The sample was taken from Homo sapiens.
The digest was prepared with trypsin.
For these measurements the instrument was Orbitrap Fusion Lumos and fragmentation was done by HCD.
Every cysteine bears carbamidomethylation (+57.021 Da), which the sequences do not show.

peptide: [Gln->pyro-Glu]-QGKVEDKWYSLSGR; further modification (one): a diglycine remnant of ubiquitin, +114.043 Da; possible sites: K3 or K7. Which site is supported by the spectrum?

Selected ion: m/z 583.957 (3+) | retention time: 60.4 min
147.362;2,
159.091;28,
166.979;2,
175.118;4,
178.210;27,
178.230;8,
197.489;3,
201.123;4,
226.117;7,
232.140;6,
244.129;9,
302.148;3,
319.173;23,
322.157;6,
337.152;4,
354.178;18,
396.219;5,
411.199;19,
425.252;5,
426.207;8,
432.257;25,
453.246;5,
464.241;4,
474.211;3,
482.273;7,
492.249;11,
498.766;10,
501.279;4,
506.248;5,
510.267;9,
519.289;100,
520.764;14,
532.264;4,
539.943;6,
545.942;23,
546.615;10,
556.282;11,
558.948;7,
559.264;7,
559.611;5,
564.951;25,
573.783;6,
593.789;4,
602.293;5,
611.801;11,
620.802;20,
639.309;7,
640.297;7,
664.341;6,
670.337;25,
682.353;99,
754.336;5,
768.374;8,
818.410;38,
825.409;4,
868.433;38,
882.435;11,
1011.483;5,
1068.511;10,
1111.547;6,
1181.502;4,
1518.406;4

The peptide is [Gln->pyro-Glu]-QGK[GG]VEDKWYSLSGR, with the modification on K3. Fits K3, not K7: b3 at 411.199, y10(2+) at 620.802 and y11(2+) at 670.337.

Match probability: 0.98
Peak labels: [(159.091, "imm. W"), (175.118, "y1"), (201.123, "internal SL"), (232.140, "y2"), (244.129, "internal DK"), (302.148, "y3-NH3"), (319.173, "y3"), (411.199, "b3"), (426.207, "y7-NH3(2+)"), (432.257, "y4"), (482.273, "a4"), (498.766, "y8(2+)"), (501.279, "y5-H2O"), (510.267, "b4"), (519.289, "y5"), (556.282, "y9(2+)"), (611.801, "y10-H2O(2+)"), (620.802, "y10(2+)"), (639.309, "b5"), (664.341, "y6-H2O"), (670.337, "y11(2+)"), (682.353, "y6"), (754.336, "b6"), (868.433, "y7"), (882.435, "b7"), (1068.511, "b8"), (1111.547, "y9")]